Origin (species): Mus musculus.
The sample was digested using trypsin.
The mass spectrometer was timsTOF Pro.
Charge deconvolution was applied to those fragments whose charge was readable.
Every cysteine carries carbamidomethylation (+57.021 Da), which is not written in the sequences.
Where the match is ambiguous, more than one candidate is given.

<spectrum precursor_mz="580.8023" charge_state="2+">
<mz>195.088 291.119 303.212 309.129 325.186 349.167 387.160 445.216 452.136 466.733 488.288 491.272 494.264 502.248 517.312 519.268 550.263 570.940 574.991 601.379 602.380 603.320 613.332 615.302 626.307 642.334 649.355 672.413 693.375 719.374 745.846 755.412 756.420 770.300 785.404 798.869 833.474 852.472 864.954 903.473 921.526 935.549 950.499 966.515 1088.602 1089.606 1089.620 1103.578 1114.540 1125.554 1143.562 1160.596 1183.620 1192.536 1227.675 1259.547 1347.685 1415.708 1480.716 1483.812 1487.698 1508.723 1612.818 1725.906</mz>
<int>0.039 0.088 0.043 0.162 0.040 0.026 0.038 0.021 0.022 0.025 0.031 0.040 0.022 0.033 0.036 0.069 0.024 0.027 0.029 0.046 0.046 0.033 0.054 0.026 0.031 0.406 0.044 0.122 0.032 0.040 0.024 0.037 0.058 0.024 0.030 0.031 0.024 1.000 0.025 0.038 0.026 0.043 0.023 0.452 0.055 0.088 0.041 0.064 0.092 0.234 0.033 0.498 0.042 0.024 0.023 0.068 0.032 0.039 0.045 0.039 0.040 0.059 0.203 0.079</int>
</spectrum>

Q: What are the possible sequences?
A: GHNPLPSPWR (prob. 0.99)

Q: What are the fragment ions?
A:
642.334 y5
755.412 y6
852.472 y7
966.515 y8
1103.578 y9
195.088 b2
309.129 b3
519.268 b5
291.119 b3-H2O
491.272 a5
1160.596 p
325.186 int NPL